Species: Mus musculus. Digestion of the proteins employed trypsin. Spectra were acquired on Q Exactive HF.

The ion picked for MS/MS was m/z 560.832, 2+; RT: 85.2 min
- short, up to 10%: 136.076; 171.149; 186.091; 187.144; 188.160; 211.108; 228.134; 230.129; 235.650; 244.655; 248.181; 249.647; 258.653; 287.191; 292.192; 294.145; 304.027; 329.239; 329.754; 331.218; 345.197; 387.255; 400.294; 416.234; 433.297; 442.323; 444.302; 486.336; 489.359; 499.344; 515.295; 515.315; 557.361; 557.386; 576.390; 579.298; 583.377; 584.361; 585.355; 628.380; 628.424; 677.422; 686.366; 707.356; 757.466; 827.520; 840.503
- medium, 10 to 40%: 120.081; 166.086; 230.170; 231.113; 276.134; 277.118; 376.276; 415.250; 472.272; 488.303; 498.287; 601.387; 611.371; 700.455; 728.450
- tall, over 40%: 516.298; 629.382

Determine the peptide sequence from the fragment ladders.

The precursor, m/z 560.832 with charge state 2+, has neutral mass 1119.649 Da.

From the N-terminus, the b series, with one proton (1.007) as its origin:
b1 287.191: +286.184 = G with the terminal +229.16
b2 415.250: +128.059 = Q
b3 516.298: +101.048 = T
b4 629.382: +113.084 = L/I
b5 728.450: +99.068 = V
b6 827.520: +99.070 = V
Interval from the last b ion to the full peptide (MH+ less H2O): 275.13 = possibly F + Q (order not shown)

That gives [+229.1629]-GQTLVV[275.13]; these steps do not settle the rest. Read L as L or I.

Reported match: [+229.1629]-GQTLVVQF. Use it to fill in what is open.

275.13 = QF (calculated 275.127)
Whole peptide: calculated 1119.649 Da, measured 1119.649.

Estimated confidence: confident
What each peak is: y1 +F at 166.086, y2 +Q at 294.145, b1 +[+229.1629]-G at 287.191, b2 +Q at 415.250, b3 +T at 516.298, b4 +L at 629.382, b5 +V at 728.450, b6 +V at 827.520, y2-H2O at 276.134, y2-NH3 at 277.118, b3-H2O at 498.287, b4-H2O at 611.371, a2 at 387.255, a3 at 488.303, a4 at 601.387, a5 at 700.455, int(VQ) at 228.134, imm F at 120.081, tag ion at 230.170